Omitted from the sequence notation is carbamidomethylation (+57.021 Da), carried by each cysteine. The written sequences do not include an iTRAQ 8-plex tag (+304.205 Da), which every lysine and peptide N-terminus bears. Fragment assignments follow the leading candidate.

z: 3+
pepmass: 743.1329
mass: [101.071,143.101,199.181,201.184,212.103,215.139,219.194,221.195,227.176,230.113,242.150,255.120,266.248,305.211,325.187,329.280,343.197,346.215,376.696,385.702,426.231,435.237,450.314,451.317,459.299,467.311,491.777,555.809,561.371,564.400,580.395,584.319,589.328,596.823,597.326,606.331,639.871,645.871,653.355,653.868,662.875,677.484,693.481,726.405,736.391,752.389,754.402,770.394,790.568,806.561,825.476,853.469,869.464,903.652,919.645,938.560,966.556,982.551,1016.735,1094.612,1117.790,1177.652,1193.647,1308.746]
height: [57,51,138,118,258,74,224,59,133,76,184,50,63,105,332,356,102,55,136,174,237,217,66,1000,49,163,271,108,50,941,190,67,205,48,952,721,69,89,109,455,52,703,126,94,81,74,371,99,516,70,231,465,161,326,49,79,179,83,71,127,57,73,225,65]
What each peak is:
y1: 451.317
y2: 564.400
y3: 677.484
y4: 790.568
y5: 903.652
y6: 1016.735
b8-H2O: 1193.647
cleaved tag: 305.211
Call: PPPMELIEILLLIK
Confidence: 0.90
Next best: none
Modified residues: only the fixed ones
Calculated monoisotopic mass: 2226.3887 Da
Explained intensity: 30%
Bonds covered: 6 of 13
Source protein: Non-specific serine/threonine protein kinase (PHATRDRAFT_42892, B7FPY1)
Taxon: Phaeodactylum tricornutum
Neutral mass: 2226.377 Da
Residues the ladder does not order: P1-E8

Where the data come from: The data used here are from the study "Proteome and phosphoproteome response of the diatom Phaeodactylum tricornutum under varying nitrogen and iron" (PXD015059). Organism(s): Phaeodactylum tricornutum. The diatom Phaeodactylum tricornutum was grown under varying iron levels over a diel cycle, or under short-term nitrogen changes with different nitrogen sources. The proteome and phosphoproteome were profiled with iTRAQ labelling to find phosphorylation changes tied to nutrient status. Experimental condition: material: cells. The digestion used trypsin. Analysis was carried out on LTQ Orbitrap Velos.